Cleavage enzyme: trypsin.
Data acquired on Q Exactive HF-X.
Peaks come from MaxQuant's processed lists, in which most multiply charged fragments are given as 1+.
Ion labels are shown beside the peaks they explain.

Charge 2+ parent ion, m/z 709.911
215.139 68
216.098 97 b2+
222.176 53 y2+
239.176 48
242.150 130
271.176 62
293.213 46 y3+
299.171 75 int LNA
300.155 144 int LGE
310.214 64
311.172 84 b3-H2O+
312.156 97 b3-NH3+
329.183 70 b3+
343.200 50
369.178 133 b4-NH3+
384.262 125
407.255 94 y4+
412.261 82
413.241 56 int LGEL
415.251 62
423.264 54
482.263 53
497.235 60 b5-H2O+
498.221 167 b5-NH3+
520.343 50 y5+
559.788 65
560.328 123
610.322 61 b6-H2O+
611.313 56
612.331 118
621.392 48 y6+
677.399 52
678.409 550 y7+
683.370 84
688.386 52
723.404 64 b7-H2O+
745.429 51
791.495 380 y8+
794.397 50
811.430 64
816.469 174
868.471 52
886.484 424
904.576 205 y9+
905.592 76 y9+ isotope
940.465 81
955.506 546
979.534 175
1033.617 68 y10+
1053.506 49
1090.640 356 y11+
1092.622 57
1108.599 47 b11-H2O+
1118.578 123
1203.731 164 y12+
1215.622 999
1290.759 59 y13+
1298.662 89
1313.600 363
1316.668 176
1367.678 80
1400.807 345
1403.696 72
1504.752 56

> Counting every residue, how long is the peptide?
Number of residues: 14.

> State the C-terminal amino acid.
Residue: lysine (K).

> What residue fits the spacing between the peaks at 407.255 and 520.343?
The gap is 113.088, which matches leucine or isoleucine (L/I), residue mass 113.084.

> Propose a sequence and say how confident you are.
1) QSLGELIGTLNAAK(+4), 99%